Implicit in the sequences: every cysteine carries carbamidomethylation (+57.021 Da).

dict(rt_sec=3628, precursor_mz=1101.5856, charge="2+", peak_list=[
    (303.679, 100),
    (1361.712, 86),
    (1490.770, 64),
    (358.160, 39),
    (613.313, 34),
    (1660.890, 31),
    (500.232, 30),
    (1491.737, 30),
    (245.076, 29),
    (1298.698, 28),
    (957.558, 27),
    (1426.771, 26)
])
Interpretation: EDILAAVEGM[Oxidation]TVLELNELVK - 90%
PTMs: oxidation on M10
Molecular formula: C96H164N22O34S
Calculated mass: 2201.1501 Da
Bonds covered: 6 of 19
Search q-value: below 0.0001
Observed mass: 2201.157 Da
Ion assignments: 245.076 b2, 358.160 b3, 613.313 b6, 957.558 y8, 1426.771 y13-64, 1490.770 y13, 1660.890 y15

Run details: Species sampled: Burkholderia sp. H5.7(2011). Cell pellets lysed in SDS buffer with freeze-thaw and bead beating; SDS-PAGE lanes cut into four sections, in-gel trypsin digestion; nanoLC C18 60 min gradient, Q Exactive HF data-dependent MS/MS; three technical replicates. The sample: strain: SRS-46; genome: SAMN08567954; material: cells; treatment: untreated (no uranium); dose: 0 µM uranium; time: 1 day; medium: 4 M medium with 0.04% yeast extract. Protease for the digest: trypsin.